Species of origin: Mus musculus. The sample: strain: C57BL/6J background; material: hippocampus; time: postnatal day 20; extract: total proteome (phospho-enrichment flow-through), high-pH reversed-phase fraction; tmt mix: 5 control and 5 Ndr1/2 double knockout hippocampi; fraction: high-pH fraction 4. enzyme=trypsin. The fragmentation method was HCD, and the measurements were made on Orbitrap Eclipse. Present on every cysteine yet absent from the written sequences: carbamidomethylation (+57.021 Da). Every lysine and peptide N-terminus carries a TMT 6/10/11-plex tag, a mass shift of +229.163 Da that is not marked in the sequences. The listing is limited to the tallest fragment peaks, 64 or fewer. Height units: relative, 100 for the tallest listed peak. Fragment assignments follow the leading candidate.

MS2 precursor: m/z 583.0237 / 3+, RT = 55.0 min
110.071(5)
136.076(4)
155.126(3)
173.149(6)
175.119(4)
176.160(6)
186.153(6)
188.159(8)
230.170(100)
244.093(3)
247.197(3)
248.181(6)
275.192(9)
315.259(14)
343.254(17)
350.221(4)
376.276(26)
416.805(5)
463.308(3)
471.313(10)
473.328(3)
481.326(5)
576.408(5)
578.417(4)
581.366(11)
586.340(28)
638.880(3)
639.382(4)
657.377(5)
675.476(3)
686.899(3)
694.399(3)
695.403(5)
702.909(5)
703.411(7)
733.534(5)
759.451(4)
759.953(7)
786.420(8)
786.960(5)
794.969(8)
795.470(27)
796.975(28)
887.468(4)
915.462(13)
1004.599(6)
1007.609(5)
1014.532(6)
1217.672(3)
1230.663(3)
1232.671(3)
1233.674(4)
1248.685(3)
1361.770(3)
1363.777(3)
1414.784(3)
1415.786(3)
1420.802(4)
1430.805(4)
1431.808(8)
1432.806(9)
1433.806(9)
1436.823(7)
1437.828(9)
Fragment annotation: {"376.28": "y1 +K", "733.53": "y2 +K", "416.81": "y3++ +V", "481.33": "y4++ +E", "581.37": "y6++ +AE", "638.88": "y7++ +D", "702.91": "y8++ +Q", "343.25": "b1 +L", "471.31": "b2 +Q", "586.34": "b3 +D", "657.38": "b4 +A", "786.42": "b5 +E", "915.46": "b6 +E", "1014.53": "b7 +V", "694.40": "y8-NH3++", "315.26": "a1", "887.47": "a6", "230.17": "whole tag", "639.38": "y7++ isotope", "703.41": "y8++ isotope"}
Best hit: LQDAEEVKK [0.99]
Mods: only the fixed ones
Elemental formula: C69[13C]12H138N15[15N]3O23
Precursor mass error: -0.2 ppm
Cleavages seen: 8 of 8
Measured neutral mass: 1746.049 Da